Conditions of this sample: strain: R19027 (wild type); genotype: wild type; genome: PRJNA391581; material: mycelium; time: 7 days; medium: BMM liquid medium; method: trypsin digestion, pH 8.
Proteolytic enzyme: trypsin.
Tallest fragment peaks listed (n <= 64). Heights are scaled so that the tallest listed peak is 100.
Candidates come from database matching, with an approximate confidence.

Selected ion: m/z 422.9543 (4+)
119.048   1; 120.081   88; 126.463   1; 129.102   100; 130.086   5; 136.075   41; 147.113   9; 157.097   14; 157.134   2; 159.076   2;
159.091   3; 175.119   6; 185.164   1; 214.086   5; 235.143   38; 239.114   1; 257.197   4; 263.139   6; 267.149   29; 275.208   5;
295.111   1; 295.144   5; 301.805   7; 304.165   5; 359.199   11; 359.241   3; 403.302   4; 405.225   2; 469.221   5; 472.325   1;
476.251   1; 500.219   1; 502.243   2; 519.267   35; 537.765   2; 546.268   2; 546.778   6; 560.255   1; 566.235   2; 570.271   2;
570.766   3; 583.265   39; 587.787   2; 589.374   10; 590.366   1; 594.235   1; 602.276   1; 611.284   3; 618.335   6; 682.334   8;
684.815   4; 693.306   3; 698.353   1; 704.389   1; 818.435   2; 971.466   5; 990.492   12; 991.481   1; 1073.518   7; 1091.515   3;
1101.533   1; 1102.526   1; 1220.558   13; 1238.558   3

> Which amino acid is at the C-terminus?
Lysine, symbol K.

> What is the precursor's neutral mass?
(m/z − 1.00728) × 4 = 1687.788 Da.

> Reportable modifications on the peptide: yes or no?
Yes, it has oxidation on M5.

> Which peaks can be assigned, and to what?
F immonium at 120.08, a(2) at 129.10, y(1)-NH3 at 130.09, y(1) at 147.11, b(2) at 157.10, int TG at 159.08, y(2)-H2O at 257.20, int FF-CO at 267.15, y(2) at 275.21, int FM[+15.9949] at 295.11, int FF at 295.14, b(3) at 304.17, y(3) at 403.30, y(10)++ at 546.27, y(5) at 589.37, y(12)-NH3++ at 684.82, y(6) at 704.39, y(7) at 818.44, y(9) at 990.49, y(10)-H2O at 1073.52, y(10) at 1091.52, y(11)-H2O at 1220.56, y(11) at 1238.56

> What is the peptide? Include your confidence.
GVFFM[+15.9949]TGDNDGEKKK
Chance of being right: 99%

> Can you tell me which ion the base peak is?
m/z 129.102 is identified as a(2), representing the first 2 residues (GV), charge 1+, minus CO.

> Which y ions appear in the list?
y1, y2, y3, y5, y6, y7, y9, y10 and y11.

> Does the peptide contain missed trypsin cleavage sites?
missed=2; after K13 and K14.

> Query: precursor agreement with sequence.
We calculate m/z 422.9542, so the error is +0.3 ppm.